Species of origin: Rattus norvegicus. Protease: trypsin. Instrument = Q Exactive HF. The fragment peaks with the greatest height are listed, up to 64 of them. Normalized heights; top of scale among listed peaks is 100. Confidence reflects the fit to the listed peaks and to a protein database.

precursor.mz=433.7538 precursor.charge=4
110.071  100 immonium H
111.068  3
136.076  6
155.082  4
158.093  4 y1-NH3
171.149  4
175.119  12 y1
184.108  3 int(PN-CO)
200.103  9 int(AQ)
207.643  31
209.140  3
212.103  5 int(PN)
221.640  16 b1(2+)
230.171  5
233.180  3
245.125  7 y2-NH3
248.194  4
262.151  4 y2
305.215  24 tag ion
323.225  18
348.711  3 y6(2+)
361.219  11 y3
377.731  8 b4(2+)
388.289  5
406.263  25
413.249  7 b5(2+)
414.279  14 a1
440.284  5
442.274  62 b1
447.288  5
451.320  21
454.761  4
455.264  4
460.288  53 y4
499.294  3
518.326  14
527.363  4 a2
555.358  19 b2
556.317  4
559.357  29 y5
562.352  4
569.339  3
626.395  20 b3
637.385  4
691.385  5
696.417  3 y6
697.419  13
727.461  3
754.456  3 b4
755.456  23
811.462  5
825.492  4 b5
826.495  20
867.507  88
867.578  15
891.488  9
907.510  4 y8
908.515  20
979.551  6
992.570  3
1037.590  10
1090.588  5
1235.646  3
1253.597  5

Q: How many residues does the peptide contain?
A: Residue count: 13.

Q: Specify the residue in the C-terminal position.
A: Arginine, written R.

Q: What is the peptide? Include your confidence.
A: [+304.2071]-HLAQAPNHVVVSR
Confidence: almost certain
Lower-ranked matches: none close